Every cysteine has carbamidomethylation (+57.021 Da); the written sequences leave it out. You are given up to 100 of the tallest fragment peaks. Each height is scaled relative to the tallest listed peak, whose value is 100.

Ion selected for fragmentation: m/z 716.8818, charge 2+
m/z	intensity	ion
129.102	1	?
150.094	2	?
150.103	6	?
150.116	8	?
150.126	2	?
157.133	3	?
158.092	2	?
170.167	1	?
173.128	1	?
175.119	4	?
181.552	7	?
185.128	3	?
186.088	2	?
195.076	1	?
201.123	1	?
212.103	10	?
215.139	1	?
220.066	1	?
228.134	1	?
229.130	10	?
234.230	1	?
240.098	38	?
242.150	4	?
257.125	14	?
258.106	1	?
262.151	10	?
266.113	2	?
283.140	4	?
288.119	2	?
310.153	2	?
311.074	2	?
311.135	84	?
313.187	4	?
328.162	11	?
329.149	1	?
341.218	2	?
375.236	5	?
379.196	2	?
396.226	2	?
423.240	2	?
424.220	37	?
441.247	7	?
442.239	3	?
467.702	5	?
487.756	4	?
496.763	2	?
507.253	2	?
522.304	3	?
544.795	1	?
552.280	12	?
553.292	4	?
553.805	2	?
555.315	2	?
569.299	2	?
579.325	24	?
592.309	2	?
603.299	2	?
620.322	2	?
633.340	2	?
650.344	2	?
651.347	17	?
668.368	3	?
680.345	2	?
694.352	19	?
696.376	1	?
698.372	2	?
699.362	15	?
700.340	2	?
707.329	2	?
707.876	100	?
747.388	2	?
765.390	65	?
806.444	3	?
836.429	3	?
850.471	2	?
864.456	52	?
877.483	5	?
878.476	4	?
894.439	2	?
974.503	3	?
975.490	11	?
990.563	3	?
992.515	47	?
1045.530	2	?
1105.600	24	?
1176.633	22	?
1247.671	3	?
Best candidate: no reliable match

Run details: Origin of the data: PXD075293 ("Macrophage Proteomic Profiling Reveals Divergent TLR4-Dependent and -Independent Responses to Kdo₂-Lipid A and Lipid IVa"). In terms of species, the sample is from Mus musculus. Experimental condition: strain: immortalized bone-marrow-derived macrophages (iBMDM); material: cells; genotype: wild type; treatment: Pam3CSK4 priming then transfected Kdo2-lipid A (double stimulation); time: 6 h priming then 24 h transfection. The peptides come from proteins digested with trypsin. Which instrument and fragmentation? LTQ Orbitrap Elite and HCD.